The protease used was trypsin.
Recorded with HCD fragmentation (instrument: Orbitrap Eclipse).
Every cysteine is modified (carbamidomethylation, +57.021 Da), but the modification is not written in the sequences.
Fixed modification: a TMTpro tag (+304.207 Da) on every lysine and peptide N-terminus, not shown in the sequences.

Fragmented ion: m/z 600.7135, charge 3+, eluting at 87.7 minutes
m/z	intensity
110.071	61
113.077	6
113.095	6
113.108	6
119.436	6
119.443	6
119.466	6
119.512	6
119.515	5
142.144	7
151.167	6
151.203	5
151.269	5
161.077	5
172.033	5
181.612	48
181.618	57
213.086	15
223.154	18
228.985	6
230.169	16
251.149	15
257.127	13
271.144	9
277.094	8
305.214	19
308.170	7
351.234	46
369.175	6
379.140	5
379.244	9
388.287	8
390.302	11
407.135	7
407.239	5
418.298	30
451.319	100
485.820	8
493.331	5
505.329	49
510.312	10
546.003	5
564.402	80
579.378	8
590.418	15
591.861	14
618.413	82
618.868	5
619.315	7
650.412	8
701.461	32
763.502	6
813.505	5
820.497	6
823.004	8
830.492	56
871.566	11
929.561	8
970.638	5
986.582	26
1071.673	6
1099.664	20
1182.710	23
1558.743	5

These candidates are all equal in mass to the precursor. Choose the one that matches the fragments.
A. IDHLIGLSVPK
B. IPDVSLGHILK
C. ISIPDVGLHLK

C, sequence ISIPDVGLHLK. Matches among the b and y ions: 2 for A, 8 for B and 17 for C.

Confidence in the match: almost certain
Fragment ions:
110.071  imm(H)
213.086  internal PD
223.154  internal LH-CO
251.149  internal LH
305.214  whole tag
308.170  internal GLH
351.234  y3++
369.175  internal PDVG
390.302  a1
407.239  internal VGLH
418.298  b1
451.319  y1
485.820  y6++
505.329  b2
564.402  y2
590.418  a3
591.861  y8++
618.413  b3
618.868  b9++
619.315  internal PDVGLH
701.461  y3
830.492  b5
871.566  y5
929.561  b6
970.638  y6
986.582  b7
1071.673  a8
1099.664  b8
1182.710  y8